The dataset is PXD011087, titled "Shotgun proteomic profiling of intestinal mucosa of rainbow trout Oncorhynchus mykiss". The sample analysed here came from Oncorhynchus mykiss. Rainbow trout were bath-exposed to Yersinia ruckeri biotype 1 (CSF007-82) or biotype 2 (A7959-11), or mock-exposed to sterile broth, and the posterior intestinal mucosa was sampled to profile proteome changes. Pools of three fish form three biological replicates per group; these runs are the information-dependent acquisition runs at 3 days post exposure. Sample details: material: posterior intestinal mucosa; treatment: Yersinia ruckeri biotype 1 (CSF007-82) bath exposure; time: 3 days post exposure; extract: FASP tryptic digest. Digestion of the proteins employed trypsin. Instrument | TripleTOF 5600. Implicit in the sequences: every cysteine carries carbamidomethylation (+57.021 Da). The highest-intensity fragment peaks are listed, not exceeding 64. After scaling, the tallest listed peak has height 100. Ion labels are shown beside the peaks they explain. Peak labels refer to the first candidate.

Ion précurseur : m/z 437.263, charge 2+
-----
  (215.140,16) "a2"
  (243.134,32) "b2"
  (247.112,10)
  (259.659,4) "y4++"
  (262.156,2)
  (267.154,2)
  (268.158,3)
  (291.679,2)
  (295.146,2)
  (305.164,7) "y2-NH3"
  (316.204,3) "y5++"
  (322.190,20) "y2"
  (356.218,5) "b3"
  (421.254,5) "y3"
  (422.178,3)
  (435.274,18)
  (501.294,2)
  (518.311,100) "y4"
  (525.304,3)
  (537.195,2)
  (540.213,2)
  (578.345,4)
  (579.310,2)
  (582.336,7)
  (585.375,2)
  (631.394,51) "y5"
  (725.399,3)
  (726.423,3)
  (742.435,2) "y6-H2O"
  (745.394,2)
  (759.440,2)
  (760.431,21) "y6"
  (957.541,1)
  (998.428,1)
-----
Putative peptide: LEIPVFR
Probability correct: 99%
Chemical formula: C42H68N10O10 | Theoretical neutral mass: 872.5120 Da | Bonds covered: 5 of 6 | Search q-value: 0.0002